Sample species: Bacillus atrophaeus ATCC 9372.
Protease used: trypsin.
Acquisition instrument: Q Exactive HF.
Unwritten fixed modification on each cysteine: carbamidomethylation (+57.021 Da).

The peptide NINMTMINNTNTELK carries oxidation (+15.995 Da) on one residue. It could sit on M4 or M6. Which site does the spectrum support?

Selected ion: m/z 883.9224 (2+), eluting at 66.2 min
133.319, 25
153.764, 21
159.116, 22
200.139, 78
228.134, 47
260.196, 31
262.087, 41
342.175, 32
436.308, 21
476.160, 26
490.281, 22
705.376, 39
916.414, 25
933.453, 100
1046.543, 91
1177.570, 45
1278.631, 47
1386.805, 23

The answer is M4, corresponding to NINM[Oxidation]TMINNTNTELK. There is a fit between y10 at 1177.570 and y11 at 1278.631 and M4, and none between y10 at 1177.570 and y11 at 1278.631 and M6.

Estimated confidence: confident
Marked peaks:
- a2, 200.139
- b2, 228.134
- y2, 260.196
- internal NM[Oxidation], 262.087
- b3, 342.175
- y4, 490.281
- y6, 705.376
- y8, 933.453
- y9, 1046.543
- y10, 1177.570
- y11, 1278.631